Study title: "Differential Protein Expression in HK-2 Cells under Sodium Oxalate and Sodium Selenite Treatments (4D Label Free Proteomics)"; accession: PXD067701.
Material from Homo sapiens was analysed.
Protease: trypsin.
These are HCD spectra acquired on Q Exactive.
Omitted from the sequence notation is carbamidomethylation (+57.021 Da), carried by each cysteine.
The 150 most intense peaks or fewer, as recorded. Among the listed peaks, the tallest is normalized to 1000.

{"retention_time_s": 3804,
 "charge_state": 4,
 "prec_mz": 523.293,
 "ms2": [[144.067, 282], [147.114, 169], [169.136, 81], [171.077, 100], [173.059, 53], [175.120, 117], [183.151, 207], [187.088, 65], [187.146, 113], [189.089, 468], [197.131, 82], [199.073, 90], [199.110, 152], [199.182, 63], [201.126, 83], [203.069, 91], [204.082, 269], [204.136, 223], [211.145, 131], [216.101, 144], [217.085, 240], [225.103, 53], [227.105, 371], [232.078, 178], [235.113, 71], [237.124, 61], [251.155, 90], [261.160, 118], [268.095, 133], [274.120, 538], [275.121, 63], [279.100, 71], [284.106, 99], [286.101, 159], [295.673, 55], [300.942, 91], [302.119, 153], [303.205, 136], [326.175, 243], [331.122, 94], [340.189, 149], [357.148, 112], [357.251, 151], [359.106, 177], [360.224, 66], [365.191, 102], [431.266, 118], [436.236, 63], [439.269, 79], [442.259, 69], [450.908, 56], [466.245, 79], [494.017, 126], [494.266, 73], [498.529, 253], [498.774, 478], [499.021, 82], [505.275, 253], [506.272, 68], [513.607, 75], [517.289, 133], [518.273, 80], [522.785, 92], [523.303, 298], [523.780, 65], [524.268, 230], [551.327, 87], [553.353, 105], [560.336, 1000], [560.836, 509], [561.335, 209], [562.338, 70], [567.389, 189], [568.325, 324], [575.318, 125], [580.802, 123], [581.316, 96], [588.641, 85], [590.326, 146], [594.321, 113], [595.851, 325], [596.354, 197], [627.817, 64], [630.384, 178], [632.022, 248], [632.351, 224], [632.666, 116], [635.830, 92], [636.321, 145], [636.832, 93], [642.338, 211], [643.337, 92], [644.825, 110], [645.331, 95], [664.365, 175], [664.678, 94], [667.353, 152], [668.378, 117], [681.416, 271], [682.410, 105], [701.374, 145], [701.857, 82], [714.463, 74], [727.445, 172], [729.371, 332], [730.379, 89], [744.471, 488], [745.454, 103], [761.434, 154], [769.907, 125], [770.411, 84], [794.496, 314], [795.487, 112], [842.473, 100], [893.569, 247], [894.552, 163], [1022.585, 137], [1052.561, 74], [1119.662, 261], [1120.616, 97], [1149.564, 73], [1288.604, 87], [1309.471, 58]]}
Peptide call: VPLELHIQGFNISHTQTR (high, 90%)
Modified residues: none; Molecular formula: C93H148N28O27; Calculated monoisotopic mass: 2089.1069 Da; Bond coverage: 13 of 17; Taxon: Homo sapiens; Measured neutral mass: 2089.143 Da; Peptide ends: one end was not made by the enzyme
Peaks accounted for:
a(2): 169.136
y(1): 175.120
b(2): 197.131
y(6)(2+): 365.191
b(4): 439.269
y(4): 505.275
y(13)(3+): 513.607
y(10)(2+): 580.802
y(15)(3+): 594.321
y(16)(3+): 632.022
y(16)(3+) isotope: 632.351
y(11)-18(2+): 635.830
y(11)-17(2+): 636.321
y(5): 642.338
y(5) isotope: 643.337
y(11)(2+): 644.825
y(11)(2+) isotope: 645.331
y(17)(3+): 664.365
y(12)(2+): 701.374
y(6): 729.371
y(6) isotope: 730.379
y(13)(2+): 769.907
y(13)(2+) isotope: 770.411
y(7): 842.473